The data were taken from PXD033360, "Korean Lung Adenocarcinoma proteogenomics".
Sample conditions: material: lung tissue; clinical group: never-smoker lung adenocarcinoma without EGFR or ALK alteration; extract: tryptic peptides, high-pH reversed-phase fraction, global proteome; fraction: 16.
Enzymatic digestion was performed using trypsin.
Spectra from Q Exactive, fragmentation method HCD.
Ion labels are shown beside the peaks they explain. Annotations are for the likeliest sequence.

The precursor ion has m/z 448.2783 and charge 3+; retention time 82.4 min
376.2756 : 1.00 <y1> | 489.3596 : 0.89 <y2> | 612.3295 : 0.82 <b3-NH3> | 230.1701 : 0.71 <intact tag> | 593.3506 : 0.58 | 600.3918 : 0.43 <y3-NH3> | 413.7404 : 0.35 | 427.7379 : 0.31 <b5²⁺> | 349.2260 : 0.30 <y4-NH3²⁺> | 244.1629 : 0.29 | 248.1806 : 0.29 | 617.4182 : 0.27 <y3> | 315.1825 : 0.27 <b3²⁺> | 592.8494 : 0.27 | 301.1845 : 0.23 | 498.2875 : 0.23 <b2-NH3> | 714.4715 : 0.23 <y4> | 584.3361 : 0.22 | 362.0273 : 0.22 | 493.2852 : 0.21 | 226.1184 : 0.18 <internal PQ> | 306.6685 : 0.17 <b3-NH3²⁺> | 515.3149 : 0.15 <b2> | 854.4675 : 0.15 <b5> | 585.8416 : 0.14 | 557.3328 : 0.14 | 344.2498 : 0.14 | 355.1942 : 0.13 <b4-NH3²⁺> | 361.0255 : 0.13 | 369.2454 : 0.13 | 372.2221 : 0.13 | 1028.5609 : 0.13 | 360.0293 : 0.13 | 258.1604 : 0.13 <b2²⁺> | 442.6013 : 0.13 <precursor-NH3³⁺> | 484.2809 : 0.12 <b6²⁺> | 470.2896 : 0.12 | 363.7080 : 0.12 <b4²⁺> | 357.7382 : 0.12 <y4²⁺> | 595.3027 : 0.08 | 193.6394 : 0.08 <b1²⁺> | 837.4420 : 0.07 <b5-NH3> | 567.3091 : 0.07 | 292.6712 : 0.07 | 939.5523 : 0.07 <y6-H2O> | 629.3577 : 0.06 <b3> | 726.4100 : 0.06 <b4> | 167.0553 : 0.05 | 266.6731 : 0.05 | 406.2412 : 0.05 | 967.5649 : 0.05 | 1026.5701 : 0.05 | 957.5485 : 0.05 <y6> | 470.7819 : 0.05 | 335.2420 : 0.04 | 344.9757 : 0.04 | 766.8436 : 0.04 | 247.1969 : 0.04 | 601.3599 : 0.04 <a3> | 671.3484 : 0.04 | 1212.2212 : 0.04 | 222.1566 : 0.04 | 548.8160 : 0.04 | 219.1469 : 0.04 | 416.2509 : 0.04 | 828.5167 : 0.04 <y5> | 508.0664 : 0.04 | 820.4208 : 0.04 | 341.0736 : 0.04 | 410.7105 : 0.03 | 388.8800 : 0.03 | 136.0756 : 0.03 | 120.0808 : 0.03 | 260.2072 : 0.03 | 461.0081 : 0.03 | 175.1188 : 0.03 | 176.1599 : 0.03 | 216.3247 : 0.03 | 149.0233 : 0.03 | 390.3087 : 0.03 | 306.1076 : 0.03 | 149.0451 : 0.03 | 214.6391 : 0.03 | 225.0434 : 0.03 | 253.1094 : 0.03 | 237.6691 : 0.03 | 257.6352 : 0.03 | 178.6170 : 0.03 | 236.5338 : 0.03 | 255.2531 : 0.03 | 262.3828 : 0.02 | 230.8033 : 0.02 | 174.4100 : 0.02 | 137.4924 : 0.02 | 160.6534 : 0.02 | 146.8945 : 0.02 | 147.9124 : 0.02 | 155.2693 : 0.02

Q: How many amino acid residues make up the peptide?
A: Its length is 7 residues.

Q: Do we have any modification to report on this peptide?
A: Yes. On the peptide: a TMT 6/10/11-plex tag on the N-terminus and a TMT 6/10/11-plex tag on K7.

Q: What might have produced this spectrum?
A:
1. [TMT6plex]-RENPQLK[TMT6plex] (prob. 99%)

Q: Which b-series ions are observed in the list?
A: b1, b2, b3, b4, b5 and b6.

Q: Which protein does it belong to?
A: Protein OS-9 (OS9, Q13438), residues 564 to 570.

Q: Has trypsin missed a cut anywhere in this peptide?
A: 1 altogether: after R1.

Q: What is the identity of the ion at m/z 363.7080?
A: That's b4²⁺ at m/z 363.7080, in other words the first 4 residues (RENP), charge 2+.